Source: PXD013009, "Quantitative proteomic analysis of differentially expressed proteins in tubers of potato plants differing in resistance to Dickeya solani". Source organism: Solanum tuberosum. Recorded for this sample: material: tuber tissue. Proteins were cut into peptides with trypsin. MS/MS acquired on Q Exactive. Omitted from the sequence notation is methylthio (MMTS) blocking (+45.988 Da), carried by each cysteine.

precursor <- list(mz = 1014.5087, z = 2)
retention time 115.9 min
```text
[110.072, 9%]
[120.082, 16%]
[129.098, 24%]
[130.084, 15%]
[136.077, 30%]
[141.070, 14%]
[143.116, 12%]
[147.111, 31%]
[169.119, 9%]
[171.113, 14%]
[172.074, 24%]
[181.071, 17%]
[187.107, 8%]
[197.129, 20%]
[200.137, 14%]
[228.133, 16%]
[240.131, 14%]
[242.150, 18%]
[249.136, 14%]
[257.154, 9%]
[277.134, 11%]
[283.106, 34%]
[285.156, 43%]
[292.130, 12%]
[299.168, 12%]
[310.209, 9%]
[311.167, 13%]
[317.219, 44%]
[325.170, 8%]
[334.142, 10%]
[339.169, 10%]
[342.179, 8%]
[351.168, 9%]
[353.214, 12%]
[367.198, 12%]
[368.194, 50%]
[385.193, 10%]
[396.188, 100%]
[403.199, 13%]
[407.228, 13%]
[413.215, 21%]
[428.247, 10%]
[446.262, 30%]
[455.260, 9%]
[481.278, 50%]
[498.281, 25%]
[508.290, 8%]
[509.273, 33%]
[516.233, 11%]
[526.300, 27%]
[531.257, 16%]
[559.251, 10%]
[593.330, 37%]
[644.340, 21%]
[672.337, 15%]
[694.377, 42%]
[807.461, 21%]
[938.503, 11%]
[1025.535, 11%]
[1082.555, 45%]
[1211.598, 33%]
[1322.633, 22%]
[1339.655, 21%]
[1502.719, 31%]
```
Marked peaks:
147.111  y1 +K
317.219  y3 +GI
446.262  y4 +E
593.330  y5 +F
694.377  y6 +T
807.461  y7 +L
938.503  y8 +M
1025.535  y9 +S
1082.555  y10 +G
1211.598  y11 +E
1339.655  y12 +Q
1502.719  y13 +Y
242.150  b3 +AGL
299.168  b4 +G
413.215  b5 +N
526.300  b6 +L
428.247  y4-H2O
1322.633  y12-NH3
396.188  b5-NH3
508.290  b6-H2O
509.273  b6-NH3
672.337  b7-NH3
171.113  internal GL
228.133  internal NL
285.156  internal LGN
292.130  internal YQ
334.142  internal FEG
342.179  internal GLGN
120.082  imm. F
136.077  imm. Y
Likeliest peptide: AGLGNLYQEGSMLTFEGIK
Posterior probability: 99%
Could also be: none
Chemical formula: C90H142N22O29S | Precursor error: -0.3 ppm | Intensity explained: 58% | Bond coverage: 15 of 18 | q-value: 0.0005 | Protein: NTF2 domain-containing protein (KY290_024666, A0ABQ7URA9) | Residues: 23-41 | Taxon: Solanum tuberosum | Measured neutral mass: 2027.003 Da